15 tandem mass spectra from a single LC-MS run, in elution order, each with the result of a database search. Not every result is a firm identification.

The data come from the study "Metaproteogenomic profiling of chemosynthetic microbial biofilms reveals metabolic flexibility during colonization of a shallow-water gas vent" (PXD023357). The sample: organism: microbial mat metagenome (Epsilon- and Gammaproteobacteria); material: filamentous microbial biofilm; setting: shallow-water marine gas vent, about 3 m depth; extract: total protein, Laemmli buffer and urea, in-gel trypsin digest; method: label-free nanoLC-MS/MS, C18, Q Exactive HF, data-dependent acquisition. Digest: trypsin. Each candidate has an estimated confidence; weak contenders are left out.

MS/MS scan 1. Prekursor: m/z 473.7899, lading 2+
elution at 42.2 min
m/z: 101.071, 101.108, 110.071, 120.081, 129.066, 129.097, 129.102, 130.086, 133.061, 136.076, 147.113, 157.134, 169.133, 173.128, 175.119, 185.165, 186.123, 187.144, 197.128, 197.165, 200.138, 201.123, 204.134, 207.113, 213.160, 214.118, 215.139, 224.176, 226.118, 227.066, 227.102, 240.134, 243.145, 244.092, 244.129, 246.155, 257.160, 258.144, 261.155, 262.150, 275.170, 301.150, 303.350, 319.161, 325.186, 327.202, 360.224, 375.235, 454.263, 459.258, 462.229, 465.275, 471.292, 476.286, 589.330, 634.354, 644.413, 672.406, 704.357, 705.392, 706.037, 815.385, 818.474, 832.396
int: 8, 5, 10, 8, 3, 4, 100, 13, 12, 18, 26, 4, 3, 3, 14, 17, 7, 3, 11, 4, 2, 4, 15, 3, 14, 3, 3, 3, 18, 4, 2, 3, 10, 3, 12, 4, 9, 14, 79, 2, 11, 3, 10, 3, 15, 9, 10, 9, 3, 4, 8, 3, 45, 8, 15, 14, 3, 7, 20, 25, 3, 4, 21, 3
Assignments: [(147.113, "y1 +K"), (275.170, "y2 +Q"), (471.292, "y4 +PV"), (634.354, "y5 +Y"), (705.392, "y6 +A"), (818.474, "y7 +L"), (476.286, "b4"), (672.406, "b6 +PV"), (129.102, "y1-H2O"), (130.086, "y1-NH3"), (257.160, "y2-H2O"), (258.144, "y2-NH3"), (454.263, "y4-NH3"), (224.176, "b2-H2O"), (459.258, "b4-NH3"), (101.108, "a1"), (644.413, "a6"), (465.275, "precursor-NH3(2+)"), (325.186, "internal PVQ"), (101.071, "imm. Q"), (136.076, "imm. Y")]
Proposed peptides: {"KLAYPVQK": "95%"}
Calculated monoisotopic mass: 945.5648 Da | Precursor mass error: +0.5 ppm | Matched intensity: 48% | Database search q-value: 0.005 | Neutral mass: 945.565 Da

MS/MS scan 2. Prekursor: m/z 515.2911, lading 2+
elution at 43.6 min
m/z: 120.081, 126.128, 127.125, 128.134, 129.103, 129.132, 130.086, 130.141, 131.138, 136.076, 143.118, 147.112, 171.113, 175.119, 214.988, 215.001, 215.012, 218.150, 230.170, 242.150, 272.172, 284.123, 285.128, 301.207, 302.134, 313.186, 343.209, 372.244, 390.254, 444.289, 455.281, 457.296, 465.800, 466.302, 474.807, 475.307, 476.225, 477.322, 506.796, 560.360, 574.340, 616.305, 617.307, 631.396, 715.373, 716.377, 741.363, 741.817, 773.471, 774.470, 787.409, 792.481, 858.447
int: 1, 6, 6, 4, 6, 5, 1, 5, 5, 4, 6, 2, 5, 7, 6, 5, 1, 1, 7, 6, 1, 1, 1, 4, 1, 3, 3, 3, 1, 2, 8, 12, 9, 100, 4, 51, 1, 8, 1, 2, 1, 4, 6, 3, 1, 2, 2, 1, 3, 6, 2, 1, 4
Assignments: none
Proposed peptides: no confident match
Neutral mass: 1028.568 Da

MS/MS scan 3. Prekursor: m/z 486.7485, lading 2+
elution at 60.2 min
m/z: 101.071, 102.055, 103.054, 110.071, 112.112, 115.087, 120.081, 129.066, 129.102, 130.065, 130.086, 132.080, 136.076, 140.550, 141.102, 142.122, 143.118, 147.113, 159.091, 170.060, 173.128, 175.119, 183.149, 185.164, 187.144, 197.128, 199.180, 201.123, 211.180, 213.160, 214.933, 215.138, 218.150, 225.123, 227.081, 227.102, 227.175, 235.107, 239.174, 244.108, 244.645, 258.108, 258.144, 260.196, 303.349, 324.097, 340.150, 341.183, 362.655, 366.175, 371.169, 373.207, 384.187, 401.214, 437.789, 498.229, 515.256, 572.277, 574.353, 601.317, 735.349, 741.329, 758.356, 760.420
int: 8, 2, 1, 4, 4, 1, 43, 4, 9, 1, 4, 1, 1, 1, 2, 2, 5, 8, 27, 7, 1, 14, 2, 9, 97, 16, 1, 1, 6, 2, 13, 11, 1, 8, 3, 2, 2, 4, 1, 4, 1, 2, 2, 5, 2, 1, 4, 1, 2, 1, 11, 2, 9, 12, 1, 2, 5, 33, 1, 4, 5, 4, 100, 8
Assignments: [(175.119, "y1 +R"), (515.256, "y4 +ENP"), (572.277, "y5 +G"), (758.356, "y6 +W"), (215.138, "b2 +LT"), (401.214, "b3 +W"), (498.229, "y4-NH3"), (741.329, "y6-NH3"), (371.169, "y6-NH3(2+)"), (197.128, "b2-H2O"), (187.144, "a2"), (244.108, "internal WG"), (102.055, "imm. E"), (159.091, "imm. W")]
Proposed peptides: {"LTWGENPR": "45%", "another sequence or form": "55%"}
Neutral mass: 971.482 Da

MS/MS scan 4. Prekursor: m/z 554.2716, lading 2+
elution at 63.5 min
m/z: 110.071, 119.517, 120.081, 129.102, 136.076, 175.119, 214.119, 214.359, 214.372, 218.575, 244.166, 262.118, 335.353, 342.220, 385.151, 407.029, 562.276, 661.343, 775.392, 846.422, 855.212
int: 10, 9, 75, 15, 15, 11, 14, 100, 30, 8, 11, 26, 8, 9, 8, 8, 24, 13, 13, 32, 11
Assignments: [(175.119, "y1 +R"), (562.276, "y4 +NIC[Carbamidomethyl]"), (661.343, "y5 +V"), (775.392, "y6 +N"), (846.422, "y7 +A"), (262.118, "b2 +FN"), (214.119, "internal NV"), (120.081, "imm. F")]
Proposed peptides: {"FNANVNIC[Carbamidomethyl]R": "95%"}
Calculated monoisotopic mass: 1106.5291 Da | Precursor mass error: -0.4 ppm | Matched intensity: 46% | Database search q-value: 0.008 | Neutral mass: 1106.529 Da

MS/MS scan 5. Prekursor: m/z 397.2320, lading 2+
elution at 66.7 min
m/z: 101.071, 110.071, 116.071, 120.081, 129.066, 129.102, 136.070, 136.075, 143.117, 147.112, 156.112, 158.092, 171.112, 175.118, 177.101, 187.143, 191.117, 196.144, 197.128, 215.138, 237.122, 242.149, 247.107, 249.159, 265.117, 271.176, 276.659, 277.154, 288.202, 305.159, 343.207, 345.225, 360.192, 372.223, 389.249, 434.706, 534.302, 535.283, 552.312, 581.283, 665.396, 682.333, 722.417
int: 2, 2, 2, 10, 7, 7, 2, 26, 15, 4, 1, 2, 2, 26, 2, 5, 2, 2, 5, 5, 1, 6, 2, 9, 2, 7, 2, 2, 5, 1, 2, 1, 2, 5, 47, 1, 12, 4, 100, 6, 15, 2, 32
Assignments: [(175.118, "y1 +R"), (288.202, "y2 +L"), (389.249, "y3 +T"), (552.312, "y4 +Y"), (276.659, "y4(2+)"), (665.396, "y5 +L"), (722.417, "y6 +G"), (129.066, "b2 +AG"), (242.149, "b3 +L"), (158.092, "y1-NH3"), (271.176, "y2-NH3"), (372.223, "y3-NH3"), (534.302, "y4-H2O"), (535.283, "y4-NH3"), (101.071, "a2"), (143.117, "internal GL-CO"), (171.112, "internal GL"), (187.143, "internal TL-CO"), (197.128, "internal TL-H2O"), (215.138, "internal TL"), (237.122, "internal YT-CO"), (247.107, "internal YT-H2O"), (249.159, "internal LY-CO"), (265.117, "internal YT"), (277.154, "internal LY"), (136.075, "imm. Y")]
Proposed peptides: {"AGLYTLR": "90%"}
Calculated monoisotopic mass: 792.4494 Da | Precursor mass error: +0.1 ppm | Matched intensity: 88% | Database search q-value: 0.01 | Neutral mass: 792.449 Da

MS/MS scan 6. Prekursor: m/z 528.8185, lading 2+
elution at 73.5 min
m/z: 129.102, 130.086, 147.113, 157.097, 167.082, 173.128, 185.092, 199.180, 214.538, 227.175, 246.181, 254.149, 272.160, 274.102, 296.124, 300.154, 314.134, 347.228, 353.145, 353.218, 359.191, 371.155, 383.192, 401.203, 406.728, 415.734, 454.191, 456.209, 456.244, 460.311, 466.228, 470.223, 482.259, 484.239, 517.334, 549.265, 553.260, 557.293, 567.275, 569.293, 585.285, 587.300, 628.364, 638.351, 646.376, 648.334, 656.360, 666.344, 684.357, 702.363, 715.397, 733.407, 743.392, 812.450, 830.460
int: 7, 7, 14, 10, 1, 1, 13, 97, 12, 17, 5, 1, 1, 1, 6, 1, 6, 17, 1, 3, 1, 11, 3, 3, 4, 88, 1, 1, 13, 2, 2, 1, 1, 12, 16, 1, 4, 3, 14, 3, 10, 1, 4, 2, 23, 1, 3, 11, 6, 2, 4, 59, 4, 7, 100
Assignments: none
Proposed peptides: no peptide assigned
Neutral mass: 1055.622 Da

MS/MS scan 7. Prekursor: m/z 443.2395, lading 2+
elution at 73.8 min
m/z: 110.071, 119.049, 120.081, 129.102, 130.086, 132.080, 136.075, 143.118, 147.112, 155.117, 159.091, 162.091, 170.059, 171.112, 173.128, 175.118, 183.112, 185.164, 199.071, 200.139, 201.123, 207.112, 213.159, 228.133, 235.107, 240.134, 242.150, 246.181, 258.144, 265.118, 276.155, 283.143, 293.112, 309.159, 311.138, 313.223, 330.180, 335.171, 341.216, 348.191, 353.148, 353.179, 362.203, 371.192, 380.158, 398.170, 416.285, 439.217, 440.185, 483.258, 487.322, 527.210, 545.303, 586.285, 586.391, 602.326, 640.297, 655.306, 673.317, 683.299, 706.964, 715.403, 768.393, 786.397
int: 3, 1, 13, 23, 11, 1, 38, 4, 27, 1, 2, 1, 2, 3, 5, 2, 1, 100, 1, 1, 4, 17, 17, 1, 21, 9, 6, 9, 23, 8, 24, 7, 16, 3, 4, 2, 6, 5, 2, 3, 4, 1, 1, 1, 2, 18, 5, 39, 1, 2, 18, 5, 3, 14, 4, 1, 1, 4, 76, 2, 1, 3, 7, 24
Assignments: [(147.112, "y1 +K"), (276.155, "y2 +E"), (439.217, "y3 +Y"), (586.285, "y4 +F"), (673.317, "y5 +S"), (786.397, "y6 +L"), (213.159, "b2 +VL"), (129.102, "y1-H2O"), (130.086, "y1-NH3"), (258.144, "y2-H2O"), (655.306, "y5-H2O"), (768.393, "y6-H2O"), (185.164, "a2"), (173.128, "internal LS-CO"), (183.112, "internal LS-H2O"), (201.123, "internal LS"), (207.112, "internal SF-CO"), (235.107, "internal SF"), (265.118, "internal YE-CO"), (283.143, "internal FY-CO"), (293.112, "internal YE"), (311.138, "internal FY"), (330.180, "internal LSF-H2O"), (348.191, "internal LSF"), (380.158, "internal SFY-H2O"), (398.170, "internal SFY"), (527.210, "internal SFYE"), (120.081, "imm. F"), (136.075, "imm. Y")]
Proposed peptides: {"VLSFYEK": "95%"}
Calculated monoisotopic mass: 884.4644 Da | Precursor mass error: +0.1 ppm | Matched intensity: 84% | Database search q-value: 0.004 | Neutral mass: 884.464 Da

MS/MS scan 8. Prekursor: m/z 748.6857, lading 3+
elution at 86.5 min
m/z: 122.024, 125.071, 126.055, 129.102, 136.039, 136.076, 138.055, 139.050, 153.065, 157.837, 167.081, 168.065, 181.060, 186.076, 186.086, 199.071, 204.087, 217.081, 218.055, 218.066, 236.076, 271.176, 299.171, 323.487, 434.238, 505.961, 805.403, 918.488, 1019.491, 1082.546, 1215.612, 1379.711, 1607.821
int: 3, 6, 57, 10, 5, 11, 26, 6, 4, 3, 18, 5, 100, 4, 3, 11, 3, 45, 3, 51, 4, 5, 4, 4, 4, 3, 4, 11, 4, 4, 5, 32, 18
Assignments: none
Proposed peptides: not identified
Neutral mass: 2243.035 Da

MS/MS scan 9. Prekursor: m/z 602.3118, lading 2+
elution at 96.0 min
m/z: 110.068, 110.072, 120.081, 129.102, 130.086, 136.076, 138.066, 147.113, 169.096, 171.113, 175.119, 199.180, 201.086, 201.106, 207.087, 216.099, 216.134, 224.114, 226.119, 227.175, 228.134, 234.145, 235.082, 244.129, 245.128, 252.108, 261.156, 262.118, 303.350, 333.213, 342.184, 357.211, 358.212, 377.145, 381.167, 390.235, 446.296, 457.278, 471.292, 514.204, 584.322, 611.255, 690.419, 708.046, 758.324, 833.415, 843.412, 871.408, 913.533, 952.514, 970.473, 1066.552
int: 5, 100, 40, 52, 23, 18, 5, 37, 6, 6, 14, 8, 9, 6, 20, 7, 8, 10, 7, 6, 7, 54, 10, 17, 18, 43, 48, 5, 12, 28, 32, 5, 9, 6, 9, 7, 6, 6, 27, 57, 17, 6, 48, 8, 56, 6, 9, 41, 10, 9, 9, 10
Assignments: [(147.113, "y1 +K"), (234.145, "y2 +S"), (333.213, "y3 +V"), (446.296, "y4 +I"), (690.419, "y6 +PF"), (952.514, "y8 +FD"), (1066.552, "y9 +N"), (252.108, "b2 +HN"), (514.204, "b4 +FD"), (611.255, "b5 +P"), (758.324, "b6 +F"), (871.408, "b7 +I"), (970.473, "b8 +V"), (129.102, "y1-H2O"), (130.086, "y1-NH3"), (216.134, "y2-H2O"), (235.082, "b2-NH3"), (381.167, "b3-H2O"), (224.114, "a2"), (843.412, "a7"), (245.128, "internal PF"), (262.118, "internal NF"), (358.212, "internal PFI"), (377.145, "internal NFD"), (457.278, "internal PFIV"), (110.072, "imm. H"), (120.081, "imm. F")]
Proposed peptides: {"HNFDPFIVSK": "98%"}
Calculated monoisotopic mass: 1202.6084 Da | Precursor mass error: +0.5 ppm | Matched intensity: 69% | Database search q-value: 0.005 | Neutral mass: 1202.609 Da

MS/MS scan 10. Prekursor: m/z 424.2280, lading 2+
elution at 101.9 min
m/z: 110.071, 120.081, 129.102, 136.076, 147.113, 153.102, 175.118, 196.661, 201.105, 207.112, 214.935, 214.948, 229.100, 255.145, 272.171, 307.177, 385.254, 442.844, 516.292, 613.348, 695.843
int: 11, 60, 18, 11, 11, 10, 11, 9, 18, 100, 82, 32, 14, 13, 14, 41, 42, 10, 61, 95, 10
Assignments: [(175.118, "y1 +R"), (272.171, "y2 +P"), (385.254, "y3 +L"), (516.292, "y4 +M"), (613.348, "y5 +P"), (307.177, "y5(2+)"), (255.145, "y2-NH3"), (207.112, "a2"), (201.105, "internal PM-CO"), (229.100, "internal PM"), (120.081, "imm. F")]
Proposed peptides: {"SFPMLPR": "95%"}
Calculated monoisotopic mass: 846.4422 Da | Precursor mass error: -0.9 ppm | Matched intensity: 70% | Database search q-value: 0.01 | Neutral mass: 846.441 Da

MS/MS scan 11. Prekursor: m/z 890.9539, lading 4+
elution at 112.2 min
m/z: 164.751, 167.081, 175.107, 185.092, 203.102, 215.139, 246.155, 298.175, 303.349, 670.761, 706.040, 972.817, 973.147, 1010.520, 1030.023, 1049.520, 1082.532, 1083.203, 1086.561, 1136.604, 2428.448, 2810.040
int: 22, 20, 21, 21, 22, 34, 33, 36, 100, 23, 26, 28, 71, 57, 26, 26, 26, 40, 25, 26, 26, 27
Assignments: none
Proposed peptides: unknown
Neutral mass: 3559.786 Da

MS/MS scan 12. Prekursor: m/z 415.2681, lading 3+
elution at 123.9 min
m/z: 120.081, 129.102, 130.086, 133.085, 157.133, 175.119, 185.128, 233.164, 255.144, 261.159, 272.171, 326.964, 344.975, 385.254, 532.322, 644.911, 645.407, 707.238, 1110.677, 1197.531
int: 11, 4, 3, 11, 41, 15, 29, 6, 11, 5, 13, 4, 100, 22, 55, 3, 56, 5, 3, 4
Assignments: [(175.119, "y1 +R"), (272.171, "y2 +P"), (532.322, "y4 +IF"), (645.407, "y5 +L"), (255.144, "y2-NH3"), (120.081, "b2-H2O(2+)"), (233.164, "internal IF-CO"), (261.159, "internal IF")]
Proposed peptides: {"KQIKTLIFPR": "85%", "another sequence or form": "15%"}
Calculated monoisotopic mass: 1242.7812 Da | Precursor mass error: +1.0 ppm | Matched intensity: 43% | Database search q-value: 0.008 | Neutral mass: 1242.782 Da

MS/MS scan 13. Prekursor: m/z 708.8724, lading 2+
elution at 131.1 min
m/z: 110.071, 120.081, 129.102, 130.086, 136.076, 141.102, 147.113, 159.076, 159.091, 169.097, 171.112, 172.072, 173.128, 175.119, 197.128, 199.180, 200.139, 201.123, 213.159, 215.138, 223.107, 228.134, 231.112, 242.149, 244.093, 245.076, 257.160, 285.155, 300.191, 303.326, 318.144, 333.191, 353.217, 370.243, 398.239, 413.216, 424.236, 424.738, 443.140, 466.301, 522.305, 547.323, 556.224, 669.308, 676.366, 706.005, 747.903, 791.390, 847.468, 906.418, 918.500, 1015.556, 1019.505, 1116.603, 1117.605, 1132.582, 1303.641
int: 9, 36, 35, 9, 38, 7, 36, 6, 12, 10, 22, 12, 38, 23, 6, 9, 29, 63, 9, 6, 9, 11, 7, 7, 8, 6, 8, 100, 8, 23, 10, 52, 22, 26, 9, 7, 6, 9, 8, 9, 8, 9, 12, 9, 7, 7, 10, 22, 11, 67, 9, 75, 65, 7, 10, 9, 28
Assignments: [(147.113, "y1 +K"), (333.191, "y2 +W"), (791.390, "y6"), (906.418, "y7 +D"), (1019.505, "y8 +L"), (1132.582, "y9 +I"), (1303.641, "y11 +GN"), (171.112, "b2 +IG"), (285.155, "b3 +N"), (398.239, "b4 +I"), (129.102, "y1-H2O"), (130.086, "y1-NH3"), (257.160, "a3"), (370.243, "a4"), (159.091, "imm. W")]
Proposed peptides: {"IGNILDEETVWK": "99%"}
Calculated monoisotopic mass: 1415.7296 Da | Precursor mass error: +0.4 ppm | Matched intensity: 44% | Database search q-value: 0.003 | Neutral mass: 1415.730 Da

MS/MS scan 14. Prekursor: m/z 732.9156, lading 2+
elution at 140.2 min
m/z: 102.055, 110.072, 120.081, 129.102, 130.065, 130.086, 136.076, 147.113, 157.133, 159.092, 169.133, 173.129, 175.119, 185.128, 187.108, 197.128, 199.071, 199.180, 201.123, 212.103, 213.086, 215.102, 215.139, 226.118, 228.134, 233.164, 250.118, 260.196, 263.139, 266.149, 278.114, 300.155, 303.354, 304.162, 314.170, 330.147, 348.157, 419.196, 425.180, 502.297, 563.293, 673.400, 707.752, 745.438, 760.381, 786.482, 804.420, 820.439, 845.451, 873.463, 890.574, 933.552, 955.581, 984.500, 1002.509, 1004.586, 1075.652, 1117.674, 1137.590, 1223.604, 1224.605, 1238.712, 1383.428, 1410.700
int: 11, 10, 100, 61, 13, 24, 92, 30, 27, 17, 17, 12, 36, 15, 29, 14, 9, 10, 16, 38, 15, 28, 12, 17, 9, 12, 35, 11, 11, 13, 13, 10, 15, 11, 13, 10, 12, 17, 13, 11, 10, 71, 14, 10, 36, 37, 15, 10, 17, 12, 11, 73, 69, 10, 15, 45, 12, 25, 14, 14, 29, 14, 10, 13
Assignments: [(175.119, "y1 +R"), (673.400, "y6"), (786.482, "y7 +L"), (933.552, "y8 +F"), (1004.586, "y9 +A"), (1117.674, "y10 +L"), (201.123, "b2 +IS"), (348.157, "b3 +M[Oxidation]"), (330.147, "b3-H2O"), (173.129, "a2"), (419.196, "internal SM[Oxidation]LA"), (120.081, "imm. F")]
Proposed peptides: {"ISM[Oxidation]LAFLGQIVTR": "98%"}
Calculated monoisotopic mass: 1463.8170 Da | Precursor mass error: -0.3 ppm | Matched intensity: 31% | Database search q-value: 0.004 | Neutral mass: 1463.817 Da

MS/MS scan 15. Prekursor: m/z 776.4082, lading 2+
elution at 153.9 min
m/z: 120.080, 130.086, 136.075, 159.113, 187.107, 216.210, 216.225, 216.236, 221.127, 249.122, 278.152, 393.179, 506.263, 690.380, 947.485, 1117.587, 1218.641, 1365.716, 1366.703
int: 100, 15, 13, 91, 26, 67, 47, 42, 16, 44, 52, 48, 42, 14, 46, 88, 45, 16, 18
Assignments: [(278.152, "y2 +MK"), (393.179, "y3 +D"), (506.263, "y4 +L"), (690.380, "y6 +AI"), (947.485, "y8 +EQ"), (1117.587, "y10 +GL"), (1218.641, "y11 +T"), (1365.716, "y12 +F"), (187.107, "b2 +SV"), (130.086, "y1-NH3"), (159.113, "a2"), (221.127, "internal FT-CO"), (249.122, "internal FT"), (120.080, "imm. F")]
Proposed peptides: {"SVFTGLEQAILDMK": "99%"}
Calculated monoisotopic mass: 1550.8014 Da | Precursor mass error: +0.3 ppm | Matched intensity: 77% | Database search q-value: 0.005 | Neutral mass: 1550.802 Da